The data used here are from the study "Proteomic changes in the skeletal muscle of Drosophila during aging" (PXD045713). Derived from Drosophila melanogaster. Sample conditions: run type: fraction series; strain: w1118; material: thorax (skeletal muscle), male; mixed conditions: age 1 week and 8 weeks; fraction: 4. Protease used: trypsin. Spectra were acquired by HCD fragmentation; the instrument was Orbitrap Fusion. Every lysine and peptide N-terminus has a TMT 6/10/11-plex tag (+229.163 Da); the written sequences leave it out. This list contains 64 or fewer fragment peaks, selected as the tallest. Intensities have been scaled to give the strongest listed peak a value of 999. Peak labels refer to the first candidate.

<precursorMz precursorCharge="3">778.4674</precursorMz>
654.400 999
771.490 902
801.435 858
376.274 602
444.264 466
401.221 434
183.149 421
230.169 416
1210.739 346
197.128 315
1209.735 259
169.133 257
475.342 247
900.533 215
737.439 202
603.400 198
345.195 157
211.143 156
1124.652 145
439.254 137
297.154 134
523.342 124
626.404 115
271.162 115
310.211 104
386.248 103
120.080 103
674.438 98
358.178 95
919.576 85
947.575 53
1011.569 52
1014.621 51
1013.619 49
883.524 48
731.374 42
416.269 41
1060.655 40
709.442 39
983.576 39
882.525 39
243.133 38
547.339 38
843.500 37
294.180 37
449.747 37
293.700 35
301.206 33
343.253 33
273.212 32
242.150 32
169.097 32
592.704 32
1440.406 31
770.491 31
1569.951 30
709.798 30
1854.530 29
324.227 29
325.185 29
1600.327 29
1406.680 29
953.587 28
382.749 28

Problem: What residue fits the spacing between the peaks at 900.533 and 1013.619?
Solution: Observed 113.086, residue mass 113.084, matched to leucine or isoleucine (L/I).

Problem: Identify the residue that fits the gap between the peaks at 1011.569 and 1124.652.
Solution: For a gap of 113.083, the match is leucine or isoleucine (L/I), with residue mass 113.084.

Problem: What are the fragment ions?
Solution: 169.097 is internal PA, 169.133 is internal VP-CO, 183.149 is internal PI-CO, 197.128 is internal VP, 211.143 is internal PI, 230.169 is cleaved tag, 243.133 is internal IE, 297.154 is internal PAQ, 310.211 is internal VPI, 324.227 is internal PLL, 345.195 is b1, 358.178 is internal PIM(ox), 376.274 is y1, 386.248 is y5^2, 416.269 is a2, 439.254 is internal PVIE, 444.264 is b2, 475.342 is y2, 603.400 is y3, 626.404 is a4, 654.400 is b4, 674.438 is y4, 737.439 is b5-CH4SO, 771.490 is y5, 801.435 is b5, 882.525 is y6-H2O, 900.533 is y6, 947.575 is b7-CH4SO, 983.576 is a7, 1011.569 is b7, 1013.619 is y7, 1014.621 is y7 13C, 1060.655 is b8-CH4SO, 1124.652 is b8, 1209.735 is y9, 1210.739 is y9 13C

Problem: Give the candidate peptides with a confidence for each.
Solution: DVPIM(ox)PLLPVIEPAQVK
Assignment confidence: near certain

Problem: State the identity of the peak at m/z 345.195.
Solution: The ion at m/z 345.195 is b1, corresponding to the first residue (D), charge 1+.

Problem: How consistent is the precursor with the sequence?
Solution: The theoretical value, m/z 778.4688, yields a relative error of -1.8 ppm.

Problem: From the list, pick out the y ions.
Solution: y1, y2, y3, y4, y5, y6, y7 and y9.